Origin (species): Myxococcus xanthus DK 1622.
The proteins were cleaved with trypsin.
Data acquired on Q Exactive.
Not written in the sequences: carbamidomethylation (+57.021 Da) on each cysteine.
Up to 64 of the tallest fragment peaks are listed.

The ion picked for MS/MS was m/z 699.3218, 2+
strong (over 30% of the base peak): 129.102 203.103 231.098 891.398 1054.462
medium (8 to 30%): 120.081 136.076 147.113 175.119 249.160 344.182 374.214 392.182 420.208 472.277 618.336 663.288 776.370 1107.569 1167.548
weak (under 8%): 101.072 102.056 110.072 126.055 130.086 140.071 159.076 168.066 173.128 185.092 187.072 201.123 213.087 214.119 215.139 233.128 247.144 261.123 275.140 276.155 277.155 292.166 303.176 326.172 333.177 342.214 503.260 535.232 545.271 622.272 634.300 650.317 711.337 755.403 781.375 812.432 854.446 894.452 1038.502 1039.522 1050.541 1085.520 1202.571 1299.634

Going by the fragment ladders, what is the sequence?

Since the precursor at m/z 699.3218 has charge 2+, its neutral mass is 1396.629 Da.

Beginning at water plus a proton (19.018), read the y ions from the C-terminus:
y1 175.119: +156.101 = R
y2 303.176: +128.057 = Q
y3 374.214: +71.038 = A
y4 503.260: +129.046 = E
y5 663.288: +160.028 = C(+57.02)
y6 776.370: +113.082 = L/I
y7 891.398: +115.028 = D
y8 1054.462: +163.064 = Y
y9 1167.548: +113.086 = L/I
MH+ - last y ion: 230.09 = a gap that may be E + T (this step gives no order)

Starting from a proton (1.007), the b series reads from the N-terminus:
b2 231.098: +230.091 = a gap that may be E + T, or M + V (this step gives no order)
b3 344.182: +113.084 = L/I
b5 622.272: +278.090 = a gap that may be D + Y, or F + M, or M + M(+15.99) (this step gives no order)

Combined: [gap 230.091]LYDLCEAQR. These steps give only the mass of each gap. Leu and Ile weigh the same, so both are written L.

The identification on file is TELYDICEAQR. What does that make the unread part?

The gap of 230.091 is TE, calculated 230.090.
Whole peptide: calculated 1396.629 Da, measured 1396.629.

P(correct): 0.99
Labelled peaks: 101.072: immonium Q, 102.056: immonium E, 136.076: immonium Y, 175.119: y1, 203.103: a2, 213.087: b2-H2O, 231.098: b2, 249.160: int LY-CO, 277.155: int LY, 303.176: y2, 326.172: b3-H2O, 344.182: b3, 374.214: y3, 392.182: int LYD, 503.260: y4, 622.272: b5, 663.288: y5, 776.370: y6, 891.398: y7, 1054.462: y8, 1167.548: y9